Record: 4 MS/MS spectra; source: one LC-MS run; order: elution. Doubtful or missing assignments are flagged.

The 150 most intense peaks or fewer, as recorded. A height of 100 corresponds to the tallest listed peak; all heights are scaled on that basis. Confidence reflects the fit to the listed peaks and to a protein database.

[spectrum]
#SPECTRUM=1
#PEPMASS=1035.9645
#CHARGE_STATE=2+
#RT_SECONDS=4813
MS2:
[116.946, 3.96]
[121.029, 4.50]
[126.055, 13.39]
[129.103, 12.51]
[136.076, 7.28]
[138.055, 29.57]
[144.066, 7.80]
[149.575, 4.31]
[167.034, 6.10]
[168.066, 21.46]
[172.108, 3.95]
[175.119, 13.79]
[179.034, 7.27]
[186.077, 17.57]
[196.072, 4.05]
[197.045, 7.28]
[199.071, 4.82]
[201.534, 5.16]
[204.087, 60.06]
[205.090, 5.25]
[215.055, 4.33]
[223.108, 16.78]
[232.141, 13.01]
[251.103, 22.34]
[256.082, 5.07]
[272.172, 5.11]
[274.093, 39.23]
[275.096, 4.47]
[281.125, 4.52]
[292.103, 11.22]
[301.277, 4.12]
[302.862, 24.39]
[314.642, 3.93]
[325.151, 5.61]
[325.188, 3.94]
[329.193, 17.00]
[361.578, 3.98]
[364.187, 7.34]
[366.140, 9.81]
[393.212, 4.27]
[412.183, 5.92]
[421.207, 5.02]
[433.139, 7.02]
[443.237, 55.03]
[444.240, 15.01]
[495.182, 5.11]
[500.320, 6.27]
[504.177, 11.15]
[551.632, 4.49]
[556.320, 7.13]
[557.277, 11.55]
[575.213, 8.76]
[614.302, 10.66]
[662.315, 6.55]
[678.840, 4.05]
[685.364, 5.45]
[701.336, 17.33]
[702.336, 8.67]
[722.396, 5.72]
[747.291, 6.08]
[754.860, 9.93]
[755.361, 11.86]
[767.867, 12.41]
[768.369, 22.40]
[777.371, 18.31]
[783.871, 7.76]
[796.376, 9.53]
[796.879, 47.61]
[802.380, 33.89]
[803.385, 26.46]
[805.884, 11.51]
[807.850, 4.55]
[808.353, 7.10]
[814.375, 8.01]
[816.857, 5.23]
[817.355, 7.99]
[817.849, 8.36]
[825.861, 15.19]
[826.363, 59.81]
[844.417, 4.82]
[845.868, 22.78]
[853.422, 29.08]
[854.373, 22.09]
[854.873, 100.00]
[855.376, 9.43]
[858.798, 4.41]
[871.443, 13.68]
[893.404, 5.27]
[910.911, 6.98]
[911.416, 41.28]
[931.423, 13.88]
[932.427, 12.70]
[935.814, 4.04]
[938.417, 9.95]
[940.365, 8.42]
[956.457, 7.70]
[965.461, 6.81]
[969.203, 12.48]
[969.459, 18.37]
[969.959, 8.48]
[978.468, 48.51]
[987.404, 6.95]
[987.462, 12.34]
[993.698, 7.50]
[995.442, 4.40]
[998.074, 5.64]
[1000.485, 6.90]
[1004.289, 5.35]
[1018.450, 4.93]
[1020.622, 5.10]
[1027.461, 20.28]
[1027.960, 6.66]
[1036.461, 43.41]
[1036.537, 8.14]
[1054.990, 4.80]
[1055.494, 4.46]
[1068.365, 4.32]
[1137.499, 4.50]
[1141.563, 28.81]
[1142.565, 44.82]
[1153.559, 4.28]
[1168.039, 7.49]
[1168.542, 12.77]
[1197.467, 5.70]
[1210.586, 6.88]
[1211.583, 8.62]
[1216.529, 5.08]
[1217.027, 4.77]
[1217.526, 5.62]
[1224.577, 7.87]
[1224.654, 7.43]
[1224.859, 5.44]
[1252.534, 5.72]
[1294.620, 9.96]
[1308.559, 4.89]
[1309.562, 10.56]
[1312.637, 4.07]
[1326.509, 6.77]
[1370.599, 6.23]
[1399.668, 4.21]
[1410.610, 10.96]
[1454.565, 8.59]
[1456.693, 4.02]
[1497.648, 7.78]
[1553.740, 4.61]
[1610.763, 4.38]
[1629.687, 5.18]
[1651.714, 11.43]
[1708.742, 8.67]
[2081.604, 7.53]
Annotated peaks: y1 +R (175.119) | y2 +G (232.141) | y4 +PN (443.237) | y5 +N (557.277) | y6 +G (614.302) | y7 +S (701.336) | y8 +T (802.380) | y9 +E (931.423) | y11 +PL (1141.563) | y12 +S(+79.97) (1308.559) | y16++ (825.861) | y17++ +G (854.373) | y18++ +L (910.911) | b2 +SY (251.103) | b3 +L (364.187) | b4 +G (421.207) | b7 +PGS (662.315) | b13 (1370.599) | y12-H3PO4 (1210.586) | y16-H2O++ (816.857) | y16-NH3++ (817.355) | a2 (223.108) | a4 (393.212) | internal LGPG (325.188) | imm(Y) (136.076) | y4 13C (444.240) | y7 13C (702.336) | y8 13C (803.385) | y16-NH3++ 13C (817.849) | y9 13C (932.427) | y12-H3PO4 13C (1211.583)
ID: SYLGPGSTS(+79.97)PLETSGNPNGR
Confidence in the match: very likely, 95%
Other candidates: nothing close
Share of listed intensity explained: 23%; Bond coverage: 14 of 19; Organism: Homo sapiens

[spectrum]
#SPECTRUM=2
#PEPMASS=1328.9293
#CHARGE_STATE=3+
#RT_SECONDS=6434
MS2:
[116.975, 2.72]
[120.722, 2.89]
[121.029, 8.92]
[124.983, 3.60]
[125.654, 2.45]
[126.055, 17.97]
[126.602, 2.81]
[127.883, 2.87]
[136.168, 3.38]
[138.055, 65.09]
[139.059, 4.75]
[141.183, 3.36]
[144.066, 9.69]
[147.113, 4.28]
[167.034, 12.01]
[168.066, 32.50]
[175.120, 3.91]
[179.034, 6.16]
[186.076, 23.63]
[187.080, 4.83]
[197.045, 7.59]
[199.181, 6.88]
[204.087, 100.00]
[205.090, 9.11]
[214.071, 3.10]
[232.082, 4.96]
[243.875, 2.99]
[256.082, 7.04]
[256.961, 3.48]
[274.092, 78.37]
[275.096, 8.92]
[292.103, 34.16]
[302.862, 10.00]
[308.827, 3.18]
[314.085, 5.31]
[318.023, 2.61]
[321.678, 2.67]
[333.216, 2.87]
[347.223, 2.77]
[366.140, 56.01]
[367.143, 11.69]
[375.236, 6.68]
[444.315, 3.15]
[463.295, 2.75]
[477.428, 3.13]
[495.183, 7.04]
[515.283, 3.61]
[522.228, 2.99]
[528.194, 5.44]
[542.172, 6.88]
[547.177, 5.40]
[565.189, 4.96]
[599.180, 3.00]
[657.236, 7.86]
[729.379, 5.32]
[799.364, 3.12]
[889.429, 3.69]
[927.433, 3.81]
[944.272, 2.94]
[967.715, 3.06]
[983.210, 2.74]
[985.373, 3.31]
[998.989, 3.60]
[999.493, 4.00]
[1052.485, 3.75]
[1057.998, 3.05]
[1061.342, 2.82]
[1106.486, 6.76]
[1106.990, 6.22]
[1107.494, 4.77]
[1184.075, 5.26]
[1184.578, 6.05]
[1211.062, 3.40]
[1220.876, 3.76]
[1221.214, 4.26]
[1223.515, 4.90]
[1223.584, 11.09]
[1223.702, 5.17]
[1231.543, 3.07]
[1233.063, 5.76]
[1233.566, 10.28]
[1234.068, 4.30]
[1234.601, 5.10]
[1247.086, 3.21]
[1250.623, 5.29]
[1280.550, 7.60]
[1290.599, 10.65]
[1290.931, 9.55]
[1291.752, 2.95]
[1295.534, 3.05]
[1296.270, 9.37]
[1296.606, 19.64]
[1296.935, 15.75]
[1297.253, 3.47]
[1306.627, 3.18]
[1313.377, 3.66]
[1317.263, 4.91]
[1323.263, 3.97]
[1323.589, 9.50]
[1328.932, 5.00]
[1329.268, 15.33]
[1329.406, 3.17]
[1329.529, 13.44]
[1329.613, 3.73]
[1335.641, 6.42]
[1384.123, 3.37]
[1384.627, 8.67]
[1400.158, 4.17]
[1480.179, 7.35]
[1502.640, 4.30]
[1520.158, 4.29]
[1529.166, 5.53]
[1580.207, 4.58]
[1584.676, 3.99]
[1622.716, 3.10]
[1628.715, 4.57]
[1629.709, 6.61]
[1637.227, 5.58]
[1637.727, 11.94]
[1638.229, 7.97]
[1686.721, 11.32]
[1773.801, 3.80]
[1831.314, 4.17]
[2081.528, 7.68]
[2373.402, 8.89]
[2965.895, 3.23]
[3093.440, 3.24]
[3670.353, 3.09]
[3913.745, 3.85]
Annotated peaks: y1 +R (175.120) | y3 +SL (375.236) | y12 (1250.623) | y23++ (1233.063) | y27++ (1384.123) | y31++ (1628.715) | b5 (515.283) | b7 +VD (729.379) | b17 (1773.801) | b21++ (1106.486) | y23-H3PO4++ (1184.075) | y24-H3PO4++ (1234.601) | y26-H3PO4++ (1306.627) | y29-NH3++ (1520.158) | y30-NH3++ (1584.676) | y32-H3PO4++ (1637.227) | b15-H2O (1502.640) | a2 (199.181) | prec-H3PO4+++ (1296.270) | prec-NH3+++ (1323.263) | prec+++ (1328.932) | b21++ 13C (1106.990) | b21++ 13C2 (1107.494) | y23-H3PO4++ 13C (1184.578) | y23++ 13C (1233.566) | y23++ 13C2 (1234.068) | prec-H3PO4+++ 13C (1296.606) | prec-H3PO4+++ 13C2 (1296.935) | prec-NH3+++ 13C (1323.589) | prec+++ 13C (1329.268) | prec+++ 13C2 (1329.613) | y27++ 13C (1384.627) | y32-H3PO4++ 13C (1637.727) | y32-H3PO4++ 13C2 (1638.229)
ID: LLSNSVDAEC(+57.02)EGGSTPRPPEDALS(+79.97)GDSDVDTASTVSLR
Confidence in the match: long shot, 30%
Other candidates: LLSNSVDAEC(+57.02)EGGSTPRPPEDALSGDSDVDTAS(+79.97)TVSLR, long shot, 25%; LLSNSVDAEC(+57.02)EGGSTPRPPEDALSGDSDVDT(+79.97)ASTVSLR, long shot, 10%; LLSNSVDAEC(+57.02)EGGSTPRPPEDALSGDSDVDTAST(+79.97)VSLR, long shot, 10%
Localization is not certain.

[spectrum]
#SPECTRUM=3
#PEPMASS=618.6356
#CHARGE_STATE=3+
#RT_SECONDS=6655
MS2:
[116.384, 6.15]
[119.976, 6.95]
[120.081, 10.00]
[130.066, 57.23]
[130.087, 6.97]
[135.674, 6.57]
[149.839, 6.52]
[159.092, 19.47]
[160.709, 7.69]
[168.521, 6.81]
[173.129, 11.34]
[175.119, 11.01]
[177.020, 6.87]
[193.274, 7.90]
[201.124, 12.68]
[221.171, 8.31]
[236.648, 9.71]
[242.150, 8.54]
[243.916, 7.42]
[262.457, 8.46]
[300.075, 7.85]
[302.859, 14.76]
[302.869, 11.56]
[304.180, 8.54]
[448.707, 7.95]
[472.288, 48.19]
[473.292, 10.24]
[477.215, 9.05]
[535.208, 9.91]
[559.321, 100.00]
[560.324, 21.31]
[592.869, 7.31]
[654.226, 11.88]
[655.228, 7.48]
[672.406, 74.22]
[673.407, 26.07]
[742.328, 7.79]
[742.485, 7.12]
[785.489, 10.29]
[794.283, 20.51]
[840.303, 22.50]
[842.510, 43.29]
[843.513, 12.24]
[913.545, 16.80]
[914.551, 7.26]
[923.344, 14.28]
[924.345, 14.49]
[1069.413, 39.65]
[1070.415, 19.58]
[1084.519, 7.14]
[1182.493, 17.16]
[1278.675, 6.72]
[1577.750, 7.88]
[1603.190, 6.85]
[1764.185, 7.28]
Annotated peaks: y1 +R (175.119) | y4 +PSL (472.288) | y4++ (236.648) | y5 +S (559.321) | y6 +L (672.406) | y7 +L (785.489) | y8 +G (842.510) | y9 +A (913.545) | b5 (654.226) | b6 +W (840.303) | b9 +TAG (1069.413) | b9++ (535.208) | b10 +L (1182.493) | b6-H3PO4 (742.328) | b7-H2O (923.344) | b10-H3PO4 (1084.519) | internal LS-CO (173.129) | internal LS (201.124) | internal AGL (242.150) | imm(W) (159.092) | y4 13C (473.292) | y5 13C (560.324) | b5 13C (655.228) | y6 13C (673.407) | y8 13C (843.513) | y9 13C (914.551) | b7-H2O 13C (924.345) | b9 13C (1070.415)
ID: RSS(+79.97)QDWTAGLLSPSLR
Confidence in the match: toss-up, 50%
Other candidates: RS(+79.97)SQDWTAGLLSPSLR, toss-up, 50%
Localization is not certain.
Organism: Homo sapiens

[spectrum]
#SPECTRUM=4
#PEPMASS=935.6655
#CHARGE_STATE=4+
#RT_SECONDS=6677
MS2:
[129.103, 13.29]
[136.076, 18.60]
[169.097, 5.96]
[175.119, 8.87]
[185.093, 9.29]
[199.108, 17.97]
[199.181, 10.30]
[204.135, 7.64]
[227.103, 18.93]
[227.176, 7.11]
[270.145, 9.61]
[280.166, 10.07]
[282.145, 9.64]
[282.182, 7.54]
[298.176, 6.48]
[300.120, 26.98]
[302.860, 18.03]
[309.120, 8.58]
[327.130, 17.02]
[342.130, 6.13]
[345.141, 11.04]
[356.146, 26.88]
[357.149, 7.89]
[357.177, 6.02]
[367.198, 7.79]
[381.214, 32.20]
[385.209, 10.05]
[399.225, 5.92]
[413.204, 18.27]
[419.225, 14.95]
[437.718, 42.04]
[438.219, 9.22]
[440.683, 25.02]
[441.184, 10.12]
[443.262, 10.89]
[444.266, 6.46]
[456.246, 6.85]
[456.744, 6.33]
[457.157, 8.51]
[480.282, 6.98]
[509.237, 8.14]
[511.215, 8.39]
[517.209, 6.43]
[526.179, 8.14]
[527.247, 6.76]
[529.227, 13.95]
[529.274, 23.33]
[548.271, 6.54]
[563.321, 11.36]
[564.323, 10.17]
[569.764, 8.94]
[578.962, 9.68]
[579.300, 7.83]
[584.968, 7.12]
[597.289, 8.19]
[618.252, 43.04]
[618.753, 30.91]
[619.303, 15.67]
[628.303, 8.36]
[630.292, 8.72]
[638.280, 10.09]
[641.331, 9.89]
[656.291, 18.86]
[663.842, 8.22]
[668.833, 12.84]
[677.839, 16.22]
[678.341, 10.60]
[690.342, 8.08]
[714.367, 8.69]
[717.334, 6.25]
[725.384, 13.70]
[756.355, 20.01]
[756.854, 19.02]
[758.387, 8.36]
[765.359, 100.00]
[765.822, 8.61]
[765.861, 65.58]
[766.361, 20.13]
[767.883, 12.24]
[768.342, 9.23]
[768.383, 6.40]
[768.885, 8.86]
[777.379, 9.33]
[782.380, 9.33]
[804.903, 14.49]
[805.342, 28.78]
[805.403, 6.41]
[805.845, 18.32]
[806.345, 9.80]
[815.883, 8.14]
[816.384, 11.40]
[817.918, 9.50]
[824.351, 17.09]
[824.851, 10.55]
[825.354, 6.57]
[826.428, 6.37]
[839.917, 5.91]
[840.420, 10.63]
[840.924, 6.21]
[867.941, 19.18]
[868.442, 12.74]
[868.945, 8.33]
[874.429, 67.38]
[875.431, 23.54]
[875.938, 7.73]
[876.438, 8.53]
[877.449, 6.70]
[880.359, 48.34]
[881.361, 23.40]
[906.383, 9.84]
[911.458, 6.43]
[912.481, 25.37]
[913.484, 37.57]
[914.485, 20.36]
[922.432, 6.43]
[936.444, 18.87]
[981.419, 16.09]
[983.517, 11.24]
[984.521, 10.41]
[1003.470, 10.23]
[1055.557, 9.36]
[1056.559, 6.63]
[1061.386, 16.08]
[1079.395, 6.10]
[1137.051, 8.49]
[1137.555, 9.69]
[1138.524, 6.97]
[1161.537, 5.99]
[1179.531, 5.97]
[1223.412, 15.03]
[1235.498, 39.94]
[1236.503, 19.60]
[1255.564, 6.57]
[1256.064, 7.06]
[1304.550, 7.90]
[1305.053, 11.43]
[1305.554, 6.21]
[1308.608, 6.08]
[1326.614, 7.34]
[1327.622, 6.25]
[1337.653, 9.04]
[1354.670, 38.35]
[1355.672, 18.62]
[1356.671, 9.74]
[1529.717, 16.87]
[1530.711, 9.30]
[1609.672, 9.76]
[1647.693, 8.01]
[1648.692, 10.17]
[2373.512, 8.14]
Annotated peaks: y1 +R (175.119) | y4 +PQE (529.274) | y7 +PSS(+79.97) (880.359) | y7++ (440.683) | y10 +PEE (1235.498) | y10++ (618.252) | y14 (1647.693) | y14++ (824.351) | b3 +ESQ (345.141) | b5 +PS (529.227) | b9 (922.432) | b12 +EAG (1179.531) | y7-H3PO4 (782.380) | b3-H2O (327.130) | b5-H2O (511.215) | imm(Y) (136.076) | y7++ 13C (441.184) | y10++ 13C (618.753) | y14++ 13C (824.851) | y14++ 13C2 (825.354) | y7 13C (881.361) | y10 13C (1236.503) | y14 13C (1648.692)
ID: ESQPSPPAQEAGYSTLAQSYPSDLPEEPSS(+79.97)PQER
Confidence in the match: toss-up, 50%
Other candidates: ESQPSPPAQEAGYSTLAQSYPSDLPEEPS(+79.97)SPQER, long shot, 10%
Localization is not certain.

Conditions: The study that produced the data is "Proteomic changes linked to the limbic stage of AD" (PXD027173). The sample originates from Homo sapiens. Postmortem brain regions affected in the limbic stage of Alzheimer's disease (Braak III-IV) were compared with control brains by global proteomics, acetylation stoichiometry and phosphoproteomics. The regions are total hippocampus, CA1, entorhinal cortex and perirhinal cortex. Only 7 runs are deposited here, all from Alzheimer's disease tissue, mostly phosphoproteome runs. Conditions of this sample: material: brain tissue, entorhinal cortex; clinical group: Alzheimer's disease (Braak stage III-IV); extract: Fe(III)-IMAC phosphopeptide enrichment. Proteolysis was carried out with trypsin. The instrument was Q Exactive HF, and the fragmentation method was HCD.